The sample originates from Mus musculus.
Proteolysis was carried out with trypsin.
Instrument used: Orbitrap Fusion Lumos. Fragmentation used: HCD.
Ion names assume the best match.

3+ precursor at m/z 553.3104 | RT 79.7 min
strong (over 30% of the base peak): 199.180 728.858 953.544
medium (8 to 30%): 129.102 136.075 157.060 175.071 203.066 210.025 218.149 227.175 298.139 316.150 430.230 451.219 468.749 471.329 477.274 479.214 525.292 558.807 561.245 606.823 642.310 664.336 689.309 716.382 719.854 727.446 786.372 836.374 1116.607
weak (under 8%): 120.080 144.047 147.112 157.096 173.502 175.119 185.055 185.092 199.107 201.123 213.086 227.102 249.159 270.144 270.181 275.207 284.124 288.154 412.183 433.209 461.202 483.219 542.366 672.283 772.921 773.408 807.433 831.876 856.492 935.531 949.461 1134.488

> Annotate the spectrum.
147.11 is y1; 275.21 is y2; 471.33 is y4; 542.37 is y5; 727.45 is y7; 856.49 is y8; 953.54 is y9; 477.27 is y9 2+; 1116.61 is y10; 558.81 is y10 2+; 716.38 is y13 2+; 772.92 is y14 2+; 227.18 is b2; 129.10 is y1-H2O; 935.53 is y9-H2O; 525.29 is b5-NH3; 199.18 is a2; 175.07 is internal N(deam)S-CO; 185.06 is internal N(deam)S-H2O; 199.11 is internal PE-CO; 201.12 is internal SL; 203.07 is internal N(deam)S; 227.10 is internal PE; 284.12 is internal PEG; 298.14 is internal IN(deam)S-H2O; 316.15 is internal IN(deam)S; 412.18 is internal PEGQ; 479.21 is internal N(deam)SLY; 483.22 is internal PEGQA; 136.08 is Y immonium

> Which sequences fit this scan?
1. LIN(deam)SLYPEGQAPVKK, 95%

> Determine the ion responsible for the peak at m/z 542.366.
The m/z 542.366 peak is y5, meaning the last 5 residues (APVKK), charge 1+.